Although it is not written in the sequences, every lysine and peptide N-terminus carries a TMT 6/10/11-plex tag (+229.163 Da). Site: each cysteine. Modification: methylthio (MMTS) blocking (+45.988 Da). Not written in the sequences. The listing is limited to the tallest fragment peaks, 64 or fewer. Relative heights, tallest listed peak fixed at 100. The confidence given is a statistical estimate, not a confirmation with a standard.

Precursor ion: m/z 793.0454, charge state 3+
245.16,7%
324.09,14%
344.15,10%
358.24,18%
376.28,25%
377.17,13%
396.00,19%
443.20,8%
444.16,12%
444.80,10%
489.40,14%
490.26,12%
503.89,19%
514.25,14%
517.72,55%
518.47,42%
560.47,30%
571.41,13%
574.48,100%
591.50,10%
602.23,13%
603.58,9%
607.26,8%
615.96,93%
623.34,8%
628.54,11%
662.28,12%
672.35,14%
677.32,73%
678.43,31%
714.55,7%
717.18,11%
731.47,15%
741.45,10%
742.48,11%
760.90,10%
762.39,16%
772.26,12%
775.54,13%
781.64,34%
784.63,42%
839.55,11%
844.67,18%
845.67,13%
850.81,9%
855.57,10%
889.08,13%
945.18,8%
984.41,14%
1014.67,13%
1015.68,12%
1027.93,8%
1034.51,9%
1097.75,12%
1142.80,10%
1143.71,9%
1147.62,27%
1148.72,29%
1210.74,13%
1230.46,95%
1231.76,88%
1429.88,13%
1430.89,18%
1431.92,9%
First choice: FHYLPFLPSTEDVYDCR [0.99]
Modifications: only the fixed ones | Chemical formula: C107[13C]4H158N23[15N]O30S2 | Theoretical neutral mass: 2376.1122 Da | Mass error: +0.9 ppm | Explained intensity: 49% | Backbone bonds with an ion: 11 of 16 | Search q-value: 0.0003 | Neutral mass: 2376.114 Da
Fragment annotation:
m/z 324.09: y2
m/z 396.00: b4²⁺
m/z 444.16: b5²⁺
m/z 514.25: b2
m/z 517.72: b6²⁺
m/z 574.48: b7²⁺
m/z 602.23: y4
m/z 615.96: y10²⁺
m/z 623.34: b8²⁺
m/z 672.35: y11²⁺
m/z 677.32: b3
m/z 678.43: b3 isotope
m/z 717.18: b10²⁺
m/z 762.39: a4
m/z 781.64: b11²⁺
m/z 850.81: y14²⁺
m/z 945.18: y7
m/z 1027.93: b15²⁺
m/z 1034.51: b6
m/z 1147.62: b7
m/z 1230.46: y10

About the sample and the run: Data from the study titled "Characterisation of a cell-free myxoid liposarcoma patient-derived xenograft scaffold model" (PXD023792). The origin of the sample is Homo sapiens. Recorded for this sample: material: decellularised tumour scaffold; clinical group: myxoid liposarcoma. Proteolytic enzyme: trypsin. The spectra come from Orbitrap Fusion, and fragmentation was by CID. The fragment scans are low resolution (about ±0.5 m/z).